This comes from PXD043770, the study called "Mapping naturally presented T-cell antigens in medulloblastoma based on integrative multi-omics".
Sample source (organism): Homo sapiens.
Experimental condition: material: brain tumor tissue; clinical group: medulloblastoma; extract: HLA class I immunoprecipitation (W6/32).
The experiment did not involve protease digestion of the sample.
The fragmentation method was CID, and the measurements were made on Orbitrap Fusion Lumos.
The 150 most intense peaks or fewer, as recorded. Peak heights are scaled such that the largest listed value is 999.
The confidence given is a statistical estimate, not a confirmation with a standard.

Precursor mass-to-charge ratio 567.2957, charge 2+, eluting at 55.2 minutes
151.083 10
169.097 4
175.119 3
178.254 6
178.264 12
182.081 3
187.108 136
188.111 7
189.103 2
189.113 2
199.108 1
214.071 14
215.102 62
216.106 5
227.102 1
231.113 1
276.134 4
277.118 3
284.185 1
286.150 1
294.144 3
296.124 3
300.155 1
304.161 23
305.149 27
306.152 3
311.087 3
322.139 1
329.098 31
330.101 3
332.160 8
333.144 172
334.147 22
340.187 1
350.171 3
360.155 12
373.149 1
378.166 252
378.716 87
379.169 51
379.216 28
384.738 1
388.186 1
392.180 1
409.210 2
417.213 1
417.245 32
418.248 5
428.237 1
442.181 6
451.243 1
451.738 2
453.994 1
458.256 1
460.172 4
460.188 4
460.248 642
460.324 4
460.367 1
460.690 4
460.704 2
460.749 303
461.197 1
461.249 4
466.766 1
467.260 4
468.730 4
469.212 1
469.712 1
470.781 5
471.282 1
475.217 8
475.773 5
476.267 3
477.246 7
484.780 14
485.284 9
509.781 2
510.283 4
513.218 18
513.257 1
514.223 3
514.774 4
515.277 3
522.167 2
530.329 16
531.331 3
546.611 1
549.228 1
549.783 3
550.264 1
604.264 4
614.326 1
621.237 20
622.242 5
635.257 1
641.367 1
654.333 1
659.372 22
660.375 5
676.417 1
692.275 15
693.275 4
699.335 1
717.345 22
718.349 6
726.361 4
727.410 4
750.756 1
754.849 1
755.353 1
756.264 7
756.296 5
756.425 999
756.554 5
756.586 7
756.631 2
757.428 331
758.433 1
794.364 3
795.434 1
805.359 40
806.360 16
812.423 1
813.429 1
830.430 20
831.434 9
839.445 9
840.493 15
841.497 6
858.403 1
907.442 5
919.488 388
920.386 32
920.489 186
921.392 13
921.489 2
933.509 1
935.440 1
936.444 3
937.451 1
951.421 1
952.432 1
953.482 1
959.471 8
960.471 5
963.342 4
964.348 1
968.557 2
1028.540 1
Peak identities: 175.119 is y1 +R; 304.161 is y2 +E; 417.245 is y3 +I; 530.329 is y4 +I; 659.372 is y5 +E; 756.425 is y6 +P; 378.716 is y6^2+; 919.488 is y7 +Y; 460.248 is y7^2+; 509.781 is y8^2+ +V; 215.102 is b2 +DV; 378.166 is b3 +Y; 475.217 is b4 +P; 604.264 is b5 +E; 717.345 is b6 +I; 830.430 is b7 +I; 959.471 is b8 +E; 286.150 is y2-H2O; 641.367 is y5-H2O; 451.243 is y7-H2O^2+; 451.738 is y7-NH3^2+; 360.155 is b3-H2O; 699.335 is b6-H2O; 812.423 is b7-H2O; 187.108 is a2; 350.171 is a3; 199.108 is internal PE-CO; 227.102 is internal PE; 340.187 is internal PEI; 188.111 is a2 13C; 189.113 is a2 13C2; 216.106 is b2 13C; 379.169 is b3 13C; 379.216 is y6^2+ 13C; 418.248 is y3 13C; 531.331 is y4 13C; 660.375 is y5 13C; 718.349 is b6 13C; 813.429 is b7-H2O 13C; 831.434 is b7 13C; 920.489 is y7 13C; 921.489 is y7 13C2; 960.471 is b8 13C
First choice: DVYPEIIER
Match probability: 99%
Modifications: none
Molecular formula: C51H80N12O17
Backbone bonds with an ion: 8 of 8
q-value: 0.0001
Precursor neutral mass: 1132.577 Da
Order taken from the database: none